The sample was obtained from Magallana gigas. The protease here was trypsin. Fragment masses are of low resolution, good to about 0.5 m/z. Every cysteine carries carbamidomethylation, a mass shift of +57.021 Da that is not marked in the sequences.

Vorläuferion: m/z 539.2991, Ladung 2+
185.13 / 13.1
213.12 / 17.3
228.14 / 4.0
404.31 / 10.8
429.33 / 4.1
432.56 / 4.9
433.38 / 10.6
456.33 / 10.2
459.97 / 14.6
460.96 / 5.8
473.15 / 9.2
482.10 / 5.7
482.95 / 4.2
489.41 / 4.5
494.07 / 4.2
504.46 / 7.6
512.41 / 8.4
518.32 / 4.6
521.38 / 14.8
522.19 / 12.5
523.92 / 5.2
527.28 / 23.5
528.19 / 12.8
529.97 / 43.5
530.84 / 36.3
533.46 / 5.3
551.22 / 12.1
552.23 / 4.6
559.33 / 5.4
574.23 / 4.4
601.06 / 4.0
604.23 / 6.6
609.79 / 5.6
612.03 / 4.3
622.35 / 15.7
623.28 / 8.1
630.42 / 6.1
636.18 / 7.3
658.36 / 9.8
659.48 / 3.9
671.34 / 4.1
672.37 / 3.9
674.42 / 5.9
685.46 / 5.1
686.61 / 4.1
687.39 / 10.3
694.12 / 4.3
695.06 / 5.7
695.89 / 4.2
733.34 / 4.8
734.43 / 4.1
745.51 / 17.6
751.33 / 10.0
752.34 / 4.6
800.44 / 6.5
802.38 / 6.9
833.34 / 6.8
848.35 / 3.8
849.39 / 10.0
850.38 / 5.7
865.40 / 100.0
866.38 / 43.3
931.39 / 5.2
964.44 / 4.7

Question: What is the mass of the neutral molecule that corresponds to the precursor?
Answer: A neutral mass of 1076.584 Da follows from (m/z − 1.00728) × 2.

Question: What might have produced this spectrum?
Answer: {"IVNEAFSVAK": "99%"}

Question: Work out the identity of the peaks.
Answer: 404.31 is y4, 551.22 is y5, 622.35 is y6, 751.33 is y7, 865.40 is y8, 433.38 is y8(2+), 964.44 is y9, 213.12 is b2, 456.33 is b4, 527.28 is b5, 674.42 is b6, 931.39 is b9, 604.23 is y6-18, 848.35 is y8-17, 185.13 is a2, 529.97 is precursor-18(2+), 552.23 is y5+i, 623.28 is y6+i, 752.34 is y7+i, 866.38 is y8+i

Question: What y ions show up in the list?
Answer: y4, y5, y6, y7, y8 and y9.

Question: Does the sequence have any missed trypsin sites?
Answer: Missed cleavages: none.